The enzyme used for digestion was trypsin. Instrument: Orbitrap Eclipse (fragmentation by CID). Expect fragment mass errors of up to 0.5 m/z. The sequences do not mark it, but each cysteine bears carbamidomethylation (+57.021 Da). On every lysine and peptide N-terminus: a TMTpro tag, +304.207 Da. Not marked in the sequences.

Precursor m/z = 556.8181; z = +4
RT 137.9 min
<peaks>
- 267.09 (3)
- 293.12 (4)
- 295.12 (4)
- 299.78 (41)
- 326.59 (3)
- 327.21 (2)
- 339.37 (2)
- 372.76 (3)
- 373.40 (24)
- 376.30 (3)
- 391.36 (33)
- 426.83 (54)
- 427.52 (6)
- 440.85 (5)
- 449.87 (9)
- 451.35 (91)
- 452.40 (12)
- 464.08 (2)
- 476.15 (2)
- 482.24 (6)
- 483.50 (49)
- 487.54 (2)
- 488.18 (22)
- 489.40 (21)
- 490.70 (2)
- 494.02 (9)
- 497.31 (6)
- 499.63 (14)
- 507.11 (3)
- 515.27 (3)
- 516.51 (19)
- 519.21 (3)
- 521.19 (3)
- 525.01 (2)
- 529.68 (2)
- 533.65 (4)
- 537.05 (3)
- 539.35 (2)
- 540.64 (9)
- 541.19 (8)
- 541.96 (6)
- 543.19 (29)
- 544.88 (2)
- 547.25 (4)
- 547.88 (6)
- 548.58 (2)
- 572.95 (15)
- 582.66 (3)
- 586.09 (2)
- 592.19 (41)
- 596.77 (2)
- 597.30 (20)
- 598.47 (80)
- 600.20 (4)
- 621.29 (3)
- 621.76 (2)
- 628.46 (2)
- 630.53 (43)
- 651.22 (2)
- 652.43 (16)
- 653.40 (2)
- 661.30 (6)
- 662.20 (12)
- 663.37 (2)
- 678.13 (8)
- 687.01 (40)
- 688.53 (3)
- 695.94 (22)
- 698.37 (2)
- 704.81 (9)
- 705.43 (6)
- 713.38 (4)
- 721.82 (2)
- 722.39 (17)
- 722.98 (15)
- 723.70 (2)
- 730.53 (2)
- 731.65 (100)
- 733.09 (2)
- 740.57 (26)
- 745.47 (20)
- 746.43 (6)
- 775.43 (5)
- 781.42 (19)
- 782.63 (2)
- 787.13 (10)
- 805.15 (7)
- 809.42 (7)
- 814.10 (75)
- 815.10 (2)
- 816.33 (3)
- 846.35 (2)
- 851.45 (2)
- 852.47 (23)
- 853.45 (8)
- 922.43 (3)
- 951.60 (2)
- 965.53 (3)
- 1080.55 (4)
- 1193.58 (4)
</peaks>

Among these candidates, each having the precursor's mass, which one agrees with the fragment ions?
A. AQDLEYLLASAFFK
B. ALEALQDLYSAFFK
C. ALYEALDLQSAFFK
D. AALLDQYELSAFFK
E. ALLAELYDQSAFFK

C, which is ALYEALDLQSAFFK. Counting the matched b and y ions gives 10 for A, 10 for B, 20 for C, 9 for D and 11 for E.

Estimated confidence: 99%
Ion assignments: b11-H2O++ 731.65, y1 451.35, y2 598.47, b12++ 814.10, b5++ 426.83, b6++ 483.50, y8++ 630.53, y2++ 299.78, y9++ 687.01, b4++ 391.36, b11++ 740.57, y3++ 373.40, b5 852.47, b10-H2O++ 695.94, b8++ 597.30, y3 745.47, b4 781.42, y6++ 516.51, y10++ 722.39, b3 652.43, y7++ 572.95, y1 iso1 452.40, y11++ 787.13, b7++ 540.64, b10++ 704.81, b5 iso1 853.45, y3 iso1 746.43, b7 1080.55, b6 965.53, b1 376.30, b3 iso1 653.40